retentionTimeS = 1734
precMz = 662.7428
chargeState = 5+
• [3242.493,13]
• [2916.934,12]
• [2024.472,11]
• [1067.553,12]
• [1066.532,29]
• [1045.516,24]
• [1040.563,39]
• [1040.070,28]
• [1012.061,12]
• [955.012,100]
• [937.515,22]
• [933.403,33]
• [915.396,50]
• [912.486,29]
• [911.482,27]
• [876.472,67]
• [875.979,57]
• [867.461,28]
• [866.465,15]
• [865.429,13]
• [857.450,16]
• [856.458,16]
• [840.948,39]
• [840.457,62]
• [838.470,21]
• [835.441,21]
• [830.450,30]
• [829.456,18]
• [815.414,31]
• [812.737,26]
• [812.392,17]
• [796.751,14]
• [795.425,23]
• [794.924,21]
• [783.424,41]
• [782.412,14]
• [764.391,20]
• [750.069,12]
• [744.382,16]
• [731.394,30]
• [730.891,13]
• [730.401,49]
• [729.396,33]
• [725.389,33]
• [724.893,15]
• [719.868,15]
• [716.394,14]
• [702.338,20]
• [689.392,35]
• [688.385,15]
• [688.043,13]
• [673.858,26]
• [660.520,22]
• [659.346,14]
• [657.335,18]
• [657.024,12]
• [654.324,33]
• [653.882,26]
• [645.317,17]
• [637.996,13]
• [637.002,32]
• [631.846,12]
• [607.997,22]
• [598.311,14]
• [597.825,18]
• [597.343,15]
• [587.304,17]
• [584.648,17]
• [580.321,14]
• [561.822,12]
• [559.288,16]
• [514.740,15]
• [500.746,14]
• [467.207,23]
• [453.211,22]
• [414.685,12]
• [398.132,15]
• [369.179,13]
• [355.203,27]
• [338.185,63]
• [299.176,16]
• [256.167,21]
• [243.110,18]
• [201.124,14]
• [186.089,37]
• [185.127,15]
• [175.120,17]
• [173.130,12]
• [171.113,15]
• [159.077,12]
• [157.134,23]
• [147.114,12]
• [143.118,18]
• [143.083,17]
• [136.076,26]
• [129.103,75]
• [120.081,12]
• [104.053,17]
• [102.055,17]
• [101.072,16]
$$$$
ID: TPGVDMSTGSLGQGLSAANGMALAGKLDKKDYR
Reliability: almost certain, 98%
Chemical formula: C139H233N41O48S2; Mass error: +8.5 ppm; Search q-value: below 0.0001; Protein match: 1-deoxy-D-xylulose-5-phosphate synthase (DEACI_0331, A0A8S0WKY8); Residues: 109-141; Residues the ladder does not order: T1-V4, D5-S10, L11-Q13, G14-L15, G20-M21, G25-K26, L27-K30
Interpreted peaks:
175.120 → y1
338.185 → y2
453.211 → y3
937.515 → y7
561.822 → y9²⁺
597.343 → y10²⁺
653.882 → y11²⁺
689.392 → y12²⁺
783.424 → y14²⁺
840.457 → y15²⁺
875.979 → y16²⁺
911.482 → y17²⁺
607.997 → y17³⁺
955.012 → y18²⁺
637.002 → y18³⁺
1040.070 → y20²⁺
355.203 → b4
933.403 → b10
867.461 → y16-NH3²⁺
915.396 → b10-H2O
171.113 → a2
659.346 → precursor-NH3⁵⁺
243.110 → GQG internal
256.167 → ALA internal
299.176 → LGQ internal
369.179 → PGVD internal
101.072 → immonium Q
104.053 → immonium M
136.076 → immonium Y
1040.563 → y20²⁺ isotope

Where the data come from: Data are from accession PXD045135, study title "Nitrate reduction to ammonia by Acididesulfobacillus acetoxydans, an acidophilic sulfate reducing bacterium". Organism(s): Acididesulfobacillus acetoxydans. Conditions of this sample: strain: DSM 29876; material: cells; medium: anoxic basal medium with glycerol and yeast extract; time: mid-exponential phase; treatment: sulfate as electron acceptor (20 mM sulfate). Proteolysis was carried out with trypsin. Setup: Orbitrap Exploris 480, HCD.